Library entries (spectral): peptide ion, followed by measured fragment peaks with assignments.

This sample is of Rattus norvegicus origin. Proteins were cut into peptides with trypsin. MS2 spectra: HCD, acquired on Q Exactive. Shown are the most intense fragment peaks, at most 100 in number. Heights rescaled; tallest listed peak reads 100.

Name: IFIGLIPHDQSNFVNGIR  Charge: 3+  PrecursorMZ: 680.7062
<peaks>
mz:143.12 int:2 <IG-CO internal>
mz:147.11 int:4
mz:159.09 int:6
mz:166.06 int:8
mz:169.13 int:2
mz:171.11 int:12 <IG internal>
mz:175.12 int:9 <y1>
mz:185.16 int:7
mz:187.11 int:5
mz:197.13 int:2
mz:199.11 int:7
mz:201.12 int:2
mz:207.13 int:2 <PH-CO internal>
mz:213.16 int:7
mz:215.14 int:2
mz:225.04 int:2
mz:227.17 int:2 <LI internal>
mz:233.16 int:81 <a2>
mz:235.12 int:26 <PH internal>
mz:239.17 int:4
mz:253.09 int:5 <HD internal>
mz:255.14 int:2
mz:256.13 int:2
mz:261.16 int:45 <b2>
mz:272.17 int:6
mz:282.18 int:5
mz:284.20 int:31 <IGL internal>
mz:290.12 int:2
mz:300.19 int:5
mz:311.05 int:7
mz:318.18 int:7 <FIG internal>
mz:330.18 int:5
mz:345.22 int:2 <y3>
mz:348.19 int:8
mz:350.15 int:7 <PHD internal>
mz:369.28 int:6
mz:401.69 int:8
mz:403.27 int:6 <a4>
mz:414.21 int:4
mz:429.25 int:6
mz:431.26 int:7 <b4>
mz:442.21 int:4
mz:447.26 int:6
mz:459.27 int:6 <y4>
mz:460.23 int:7
mz:468.29 int:30
mz:493.25 int:10
mz:496.28 int:4
mz:511.79 int:17
mz:555.29 int:5
mz:558.33 int:9 <y5>
mz:561.28 int:3
mz:566.36 int:6
mz:581.37 int:13
mz:643.81 int:33 <y11 2+>
mz:645.43 int:2
mz:648.81 int:11
mz:649.31 int:13
mz:662.35 int:5
mz:674.37 int:2
mz:674.82 int:4
mz:683.34 int:8 <y12-H2O 2+>
mz:683.83 int:11 <y12-NH3 2+>
mz:692.34 int:100 <y12 2+>
mz:705.41 int:4
mz:713.43 int:2
mz:733.38 int:7 <b13-NH3 2+>
mz:748.89 int:7 <y13 2+>
mz:767.45 int:7
mz:784.37 int:2
mz:785.37 int:5
mz:787.45 int:2
mz:802.38 int:61
mz:819.44 int:5 <y7>
mz:824.47 int:21
mz:833.93 int:12 <y15 2+>
mz:846.46 int:2
mz:890.47 int:14 <y16 2+>
mz:897.41 int:2
mz:906.48 int:14 <y8>
mz:915.47 int:6
mz:922.50 int:2
mz:925.54 int:11
mz:926.52 int:5
mz:935.51 int:4
mz:950.52 int:4
mz:959.54 int:2
mz:964.50 int:2
mz:993.54 int:8
mz:1017.51 int:4 <y9-NH3>
mz:1022.57 int:19
mz:1034.53 int:21 <y9>
mz:1076.55 int:2
mz:1092.59 int:4
mz:1132.56 int:4
mz:1149.56 int:48 <y10>
mz:1209.55 int:2
mz:1286.62 int:10 <y11>
mz:1366.65 int:6 <y12-NH3>
mz:1383.68 int:80 <y12>
</peaks>
How sure: almost certain, 99%